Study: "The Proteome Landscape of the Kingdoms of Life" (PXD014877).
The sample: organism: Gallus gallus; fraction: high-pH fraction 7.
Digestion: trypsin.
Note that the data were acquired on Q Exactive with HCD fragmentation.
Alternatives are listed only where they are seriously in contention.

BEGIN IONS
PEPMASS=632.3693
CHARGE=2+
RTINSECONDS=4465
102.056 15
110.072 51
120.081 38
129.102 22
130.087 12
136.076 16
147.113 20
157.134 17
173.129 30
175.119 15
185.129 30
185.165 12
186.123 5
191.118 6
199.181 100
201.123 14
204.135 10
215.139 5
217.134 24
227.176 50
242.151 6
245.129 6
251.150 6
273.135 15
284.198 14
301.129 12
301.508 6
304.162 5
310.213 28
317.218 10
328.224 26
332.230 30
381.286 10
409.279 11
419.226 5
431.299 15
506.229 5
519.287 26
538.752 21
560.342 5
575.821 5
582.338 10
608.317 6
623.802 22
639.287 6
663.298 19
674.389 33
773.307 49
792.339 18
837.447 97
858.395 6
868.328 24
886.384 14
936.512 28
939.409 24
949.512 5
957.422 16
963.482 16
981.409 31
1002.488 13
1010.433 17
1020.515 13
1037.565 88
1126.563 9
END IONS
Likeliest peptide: LLTVYNEVK(+57.02)K
Estimated confidence: moderate, 75%
Peak assignments: immonium E (102.056), y1-18 (129.102), y1-17 (130.087), immonium Y (136.076), y1 (147.113), int. TV-28 (173.129), a2 (199.181), int. TV (201.123), int. LT (215.139), b2 (227.176), b3-18 (310.213), b3 (328.224), y2 (332.230), b4-18 (409.279), y6(2+) (419.226), y3 (431.299), int. VYNE (506.229), y8(2+) (519.287), y4 (560.342), y9(2+) (575.821), y5 (674.389), y6 (837.447), y7 (936.512), y8 (1037.565)